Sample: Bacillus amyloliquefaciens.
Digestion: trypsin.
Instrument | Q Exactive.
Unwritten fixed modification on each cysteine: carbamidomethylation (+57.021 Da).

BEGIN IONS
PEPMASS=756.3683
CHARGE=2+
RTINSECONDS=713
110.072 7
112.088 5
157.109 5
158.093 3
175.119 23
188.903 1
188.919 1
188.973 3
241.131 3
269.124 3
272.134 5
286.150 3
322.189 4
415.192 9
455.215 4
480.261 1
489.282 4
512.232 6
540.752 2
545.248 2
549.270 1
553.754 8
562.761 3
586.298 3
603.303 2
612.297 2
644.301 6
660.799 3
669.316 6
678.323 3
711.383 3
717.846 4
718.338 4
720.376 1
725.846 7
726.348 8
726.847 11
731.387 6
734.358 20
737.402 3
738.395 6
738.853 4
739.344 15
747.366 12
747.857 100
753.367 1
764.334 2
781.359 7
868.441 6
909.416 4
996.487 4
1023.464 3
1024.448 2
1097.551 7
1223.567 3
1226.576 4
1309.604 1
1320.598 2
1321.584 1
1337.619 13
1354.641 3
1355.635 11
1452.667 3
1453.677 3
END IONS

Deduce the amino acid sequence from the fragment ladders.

Since the precursor at m/z 756.3683 has charge 2+, its neutral mass is 1510.722 Da.

y series (read from the C-terminus; start 19.018, water plus a proton):
y1 175.119: +156.101 = R
y? 489.282: +314.163 = a gap consistent with K + W
y? 731.387: +242.105 = a gap consistent with N + Q
y? 868.441: +137.054 = H
y? 996.487: +128.046 = Q
y? 1097.551: +101.064 = T
y? 1226.576: +129.025 = E
y? 1355.635: +129.059 = E
End of the y ladder to MH+: 156.09 = R

Here is the b series, read from the N-terminus and starting from a proton (1.007):
b2 286.150: +285.143 = a gap consistent with E + R, or V + W
b3 415.192: +129.042 = E
b5 644.301: +229.109 = a gap consistent with Q + T
b6 781.359: +137.058 = H
b7 909.416: +128.057 = Q
b8 1023.464: +114.048 = N
b10 1223.567: +200.103 = a gap consistent with L/I + S, or T + V
b11 1337.619: +114.052 = N
From the last b ion up to MH+ less water: 156.10 = R

The steps fix REETQHQN[gap 200.103]NR, where a mass stands for residues that they leave open.

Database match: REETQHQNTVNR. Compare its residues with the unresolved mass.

- TV: calculated 200.116, observed 200.103
Total: 1510.724 Da calculated, 1510.722 Da from the precursor.

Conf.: firm, 99%
Ion assignments:
  110.072 immonium H
  112.088 immonium R-NH3
  157.109 y1-H2O
  158.093 y1-NH3
  175.119 y1
  269.124 b2-NH3
  272.134 y2-NH3
  286.150 b2
  415.192 b3
  455.215 b7^2
  489.282 y4
  512.232 b8^2
  540.752 y9-NH3^2
  549.270 y9^2
  553.754 b9-H2O^2
  562.761 b9^2
  586.298 y5-NH3
  612.297 b10^2
  644.301 b5
  660.799 b11-NH3^2
  669.316 b11^2
  678.323 y11^2
  731.387 y6
  747.366 p-H2O^2
  747.857 p-NH3^2
  753.367 a6
  764.334 b6-NH3
  781.359 b6
  868.441 y7
  909.416 b7
  996.487 y8
  1023.464 b8
  1097.551 y9
  1223.567 b10
  1226.576 y10
  1320.598 b11-NH3
  1337.619 b11
  1355.635 y11